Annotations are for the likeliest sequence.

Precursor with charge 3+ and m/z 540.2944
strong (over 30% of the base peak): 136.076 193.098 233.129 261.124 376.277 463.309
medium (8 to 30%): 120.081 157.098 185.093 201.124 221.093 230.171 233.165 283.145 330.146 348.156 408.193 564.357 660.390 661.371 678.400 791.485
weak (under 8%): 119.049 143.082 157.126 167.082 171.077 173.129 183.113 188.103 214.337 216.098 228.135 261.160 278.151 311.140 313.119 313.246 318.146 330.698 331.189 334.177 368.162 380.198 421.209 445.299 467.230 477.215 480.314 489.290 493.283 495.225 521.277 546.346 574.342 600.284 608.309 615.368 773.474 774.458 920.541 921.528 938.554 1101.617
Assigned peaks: [(376.277, "y1 +K[TMT6plex]"), (463.309, "y2 +S"), (564.357, "y3 +T"), (678.400, "y4 +N"), (791.485, "y5 +I"), (938.554, "y6 +F"), (1101.617, "y7 +Y"), (221.093, "b2 +GY"), (334.177, "b3 +I"), (421.209, "b4 +S"), (445.299, "y2-H2O"), (546.346, "y3-H2O"), (660.390, "y4-H2O"), (661.371, "y4-NH3"), (330.698, "y4-H2O(2+)"), (331.189, "y4-NH3(2+)"), (773.474, "y5-H2O"), (774.458, "y5-NH3"), (920.541, "y6-H2O"), (921.528, "y6-NH3"), (193.098, "a2"), (157.098, "int(SP-CO)"), (167.082, "int(SP-H2O)"), (173.129, "int(IS-CO)"), (183.113, "int(IS-H2O)"), (185.093, "int(SP)"), (188.103, "int(NT-CO)"), (201.124, "int(IS)"), (216.098, "int(NT)"), (228.135, "int(IN)"), (233.129, "int(PY-CO)"), (233.165, "int(FI-CO)"), (261.124, "int(PY)"), (261.160, "int(FI)"), (283.145, "int(YF-CO)"), (311.140, "int(YF)"), (330.146, "int(SPY-H2O)"), (348.156, "int(SPY)"), (408.193, "int(PYF)"), (495.225, "int(SPYF)"), (521.277, "int(PYFI)"), (120.081, "imm. F"), (136.076, "imm. Y"), (230.171, "whole tag")]
Peptide matches: {"GYISPYFINTSK[TMT6plex]": "99%"}
PTMs: a TMT 6/10/11-plex tag on K12
Chemical formula: C74[13C]4H116N15[15N]O21
Calculated monoisotopic mass: 1617.8605 Da
Precursor mass error: +0.5 ppm
Matched intensity: 93%
Cleavages seen: 10 of 11
Organism: Homo sapiens
Measured neutral mass: 1617.861 Da
Residues the ladder does not order: G1-Y2

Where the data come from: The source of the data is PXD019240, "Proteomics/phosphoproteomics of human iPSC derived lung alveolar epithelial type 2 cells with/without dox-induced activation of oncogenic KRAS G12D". Species: Homo sapiens. Recorded for this sample: strain: iPSC line with NKX2-1 GFP and SFTPC tdTomato reporters; material: iPSC-derived alveolar epithelial type 2 cells; genotype: doxycycline-inducible KRAS G12D in AAVS1; extract: whole proteome; tmt mix: doxycycline vs vehicle. Protease: trypsin. Run on Q Exactive HF-X. Note that fragments of known charge are reported as if singly charged.